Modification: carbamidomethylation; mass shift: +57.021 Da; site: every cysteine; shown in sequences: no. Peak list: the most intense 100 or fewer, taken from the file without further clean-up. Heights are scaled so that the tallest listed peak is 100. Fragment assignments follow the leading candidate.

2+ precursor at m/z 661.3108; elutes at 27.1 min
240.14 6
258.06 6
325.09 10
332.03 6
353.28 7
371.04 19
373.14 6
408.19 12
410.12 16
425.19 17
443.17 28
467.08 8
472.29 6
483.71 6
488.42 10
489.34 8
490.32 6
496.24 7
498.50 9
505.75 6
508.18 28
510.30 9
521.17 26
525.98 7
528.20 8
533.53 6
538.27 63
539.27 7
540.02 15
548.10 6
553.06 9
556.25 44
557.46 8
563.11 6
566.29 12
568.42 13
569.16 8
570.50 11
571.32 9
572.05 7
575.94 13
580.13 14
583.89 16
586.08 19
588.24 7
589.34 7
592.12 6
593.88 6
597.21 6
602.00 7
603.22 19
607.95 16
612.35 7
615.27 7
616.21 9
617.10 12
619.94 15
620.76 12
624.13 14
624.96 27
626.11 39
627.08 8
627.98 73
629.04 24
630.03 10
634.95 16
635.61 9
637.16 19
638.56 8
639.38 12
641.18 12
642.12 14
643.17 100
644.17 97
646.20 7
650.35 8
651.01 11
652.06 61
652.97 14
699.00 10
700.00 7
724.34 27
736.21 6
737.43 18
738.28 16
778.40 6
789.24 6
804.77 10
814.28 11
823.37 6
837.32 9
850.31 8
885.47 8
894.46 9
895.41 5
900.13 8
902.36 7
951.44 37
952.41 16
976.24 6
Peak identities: 371.04 -> b6; 508.18 -> y4; 580.13 -> b9-H2O; 626.11 -> y14++; 637.16 -> y5; 652.06 -> prec-H2O++; 724.34 -> y6; 814.28 -> b11; 837.32 -> y7; 894.46 -> y8; 895.41 -> y8 M+1; 951.44 -> y9; 952.41 -> y9 M+1
Candidate: AGGGGAGGLSESVM[+15.9949]R, probability 99%
PTMs: oxidation on M14
Chemical formula: C51H88N18O21S
Calculated mass: 1320.6092 Da
Precursor mass error: -1.6 ppm
Intensity explained: 19%
Cleavages seen: 7 of 14
Precursor neutral mass: 1320.607 Da

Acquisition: enzyme=trypsin. Method used for fragmentation: CID. Fragment tolerance: 0.5 m/z.